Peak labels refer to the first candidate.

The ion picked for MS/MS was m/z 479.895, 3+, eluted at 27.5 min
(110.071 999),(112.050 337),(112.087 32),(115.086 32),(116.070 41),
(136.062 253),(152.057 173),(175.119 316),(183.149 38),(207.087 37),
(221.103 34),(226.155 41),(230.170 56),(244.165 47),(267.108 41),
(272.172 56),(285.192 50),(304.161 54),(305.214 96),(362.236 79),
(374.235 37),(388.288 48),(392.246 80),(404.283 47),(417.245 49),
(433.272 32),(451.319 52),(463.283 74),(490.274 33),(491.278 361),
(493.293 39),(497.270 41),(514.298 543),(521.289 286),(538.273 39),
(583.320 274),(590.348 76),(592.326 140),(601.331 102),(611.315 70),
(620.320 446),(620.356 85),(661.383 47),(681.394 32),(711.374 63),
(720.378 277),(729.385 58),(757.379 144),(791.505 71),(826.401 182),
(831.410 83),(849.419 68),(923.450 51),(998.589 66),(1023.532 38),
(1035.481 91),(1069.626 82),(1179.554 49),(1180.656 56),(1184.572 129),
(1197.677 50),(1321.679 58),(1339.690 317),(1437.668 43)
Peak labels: {"y1": 175.119, "y2": 304.161, "y3": 417.245, "y4": 514.298, "b1": 362.236, "b2": 491.278, "b3": 620.320, "b4": 757.379, "y4-NH3": 497.270, "y5-H3PO4": 583.320, "y6-H3PO4": 720.378, "y7-H3PO4": 849.419, "b5-H3PO4": 826.401, "b6-H3PO4": 923.450, "a2": 463.283, "a3": 592.326, "a4": 729.385, "p": 1437.668, "internal EH": 267.108, "immonium H": 110.071, "immonium R-NH3": 112.087, "intact tag": 305.214}
Best match: [TMTpro]-GEEHS[Phospho]PLER
Est. probability: 0.99
Elemental formula: C51[13C]7H94N15[15N]2O23P | Theoretical neutral mass: 1436.6622 Da | Matched intensity: 56% | Protein match: Voltage-dependent L-type calcium channel subunit beta-3 (Cacnb3, P54287) | Taxon: Rattus norvegicus | Precursor neutral mass: 1436.663 Da | Residues whose order the peaks leave open: none

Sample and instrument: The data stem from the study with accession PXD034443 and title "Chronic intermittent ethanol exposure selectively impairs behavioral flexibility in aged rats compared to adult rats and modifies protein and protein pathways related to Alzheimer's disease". Sampled organism(s): Rattus norvegicus. Sample conditions: material: hippocampus; time: young adult (8 weeks old at start); extract: phosphopeptide enrichment; tmt mix: ethanol gavage and water gavage rats; fraction: 10. Peptides were produced with trypsin as the protease. Mass spectrometer used: Q Exactive HF.